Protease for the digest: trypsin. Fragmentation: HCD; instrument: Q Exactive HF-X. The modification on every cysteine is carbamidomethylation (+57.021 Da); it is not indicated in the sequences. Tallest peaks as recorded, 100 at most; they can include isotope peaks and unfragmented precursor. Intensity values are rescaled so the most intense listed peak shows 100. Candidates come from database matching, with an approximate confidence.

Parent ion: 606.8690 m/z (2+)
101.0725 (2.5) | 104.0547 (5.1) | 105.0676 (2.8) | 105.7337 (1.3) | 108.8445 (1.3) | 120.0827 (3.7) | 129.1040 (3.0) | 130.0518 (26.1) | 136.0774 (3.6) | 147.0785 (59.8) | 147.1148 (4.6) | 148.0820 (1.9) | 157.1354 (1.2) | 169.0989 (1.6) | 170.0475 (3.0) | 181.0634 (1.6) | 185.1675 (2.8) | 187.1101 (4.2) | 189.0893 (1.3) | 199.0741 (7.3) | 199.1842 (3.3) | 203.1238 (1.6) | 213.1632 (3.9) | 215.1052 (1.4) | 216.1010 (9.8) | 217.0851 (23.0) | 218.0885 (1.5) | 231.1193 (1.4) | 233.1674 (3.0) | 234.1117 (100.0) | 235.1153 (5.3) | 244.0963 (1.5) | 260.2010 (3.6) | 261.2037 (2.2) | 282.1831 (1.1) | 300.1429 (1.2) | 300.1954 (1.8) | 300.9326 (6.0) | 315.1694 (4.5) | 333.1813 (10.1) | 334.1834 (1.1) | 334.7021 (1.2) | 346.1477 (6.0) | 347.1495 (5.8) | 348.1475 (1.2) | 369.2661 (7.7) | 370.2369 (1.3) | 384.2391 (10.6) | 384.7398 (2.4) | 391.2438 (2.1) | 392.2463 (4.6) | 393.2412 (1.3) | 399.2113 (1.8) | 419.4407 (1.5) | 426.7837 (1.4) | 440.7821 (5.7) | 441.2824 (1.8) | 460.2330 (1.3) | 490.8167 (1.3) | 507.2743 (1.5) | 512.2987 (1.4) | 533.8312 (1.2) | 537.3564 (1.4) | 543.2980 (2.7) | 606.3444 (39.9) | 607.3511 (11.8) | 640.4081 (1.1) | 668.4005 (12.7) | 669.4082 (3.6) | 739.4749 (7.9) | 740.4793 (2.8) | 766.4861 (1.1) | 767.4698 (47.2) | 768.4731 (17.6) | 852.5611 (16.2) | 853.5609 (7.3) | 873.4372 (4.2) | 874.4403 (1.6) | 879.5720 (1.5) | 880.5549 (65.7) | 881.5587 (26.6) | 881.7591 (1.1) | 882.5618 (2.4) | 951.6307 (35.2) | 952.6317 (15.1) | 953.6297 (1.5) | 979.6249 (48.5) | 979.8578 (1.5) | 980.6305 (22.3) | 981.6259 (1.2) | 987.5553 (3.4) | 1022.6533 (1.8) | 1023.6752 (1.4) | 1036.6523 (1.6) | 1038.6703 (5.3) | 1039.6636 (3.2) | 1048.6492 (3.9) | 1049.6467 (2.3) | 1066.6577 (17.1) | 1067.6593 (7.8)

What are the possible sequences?
  VLRPAMVIVSQ (confidence 99%)

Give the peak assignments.
234.1117: y2; 880.5549: b8; 147.0785: y1; 979.6249: b9; 767.4698: b7; 951.6307: a9; 881.5587: b8 isotope; 130.0518: y1-NH3; 217.0851: y2-NH3; 980.6305: b9 isotope; 768.4731: b7 isotope; 1066.6577: b10; 852.5611: a8; 952.6317: a9 isotope; 668.4005: b6; 384.2391: b7^2+; 333.1813: y3; 216.1010: y2-H2O; 739.4749: a7; 1067.6593: b10 isotope; 369.2661: b3; 853.5609: a8 isotope; 440.7821: b8^2+; 235.1153: y2 isotope; 104.0547: immonium M; 315.1694: y3-H2O; 187.1101: internal VS; 213.1632: b2; 1048.6492: b10-H2O; 669.4082: b6 isotope; 185.1675: a2; 740.4793: a7 isotope; 101.0725: immonium Q; 384.7398: b7^2+ isotope; 882.5618: b8 2nd isotope; 1049.6467: b10-H2O isotope; 148.0820: y1 isotope; 399.2113: internal PAMV; 441.2824: b8^2+ isotope; 300.1954: internal IVS; 169.0989: internal PA; 203.1238: internal MV-CO; 218.0885: y2-NH3 isotope; 953.6297: a9 2nd isotope; 537.3564: b5; 231.1193: internal MV; 512.2987: internal PAMVI; 981.6259: b9 2nd isotope; 334.7021: b6^2+; 533.8312: b10^2+; 300.1429: internal PAM; 282.1831: internal IVS-H2O; 640.4081: a6; 334.1834: y3 isotope

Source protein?
Protein GrpE (grpE, A0A5F0MBG9, Carnobacterium divergens), residues 183 to 193.

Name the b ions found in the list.
b2, b3, b5, b6, b7, b8, b9 and b10.

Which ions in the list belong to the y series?
y1, y2 and y3.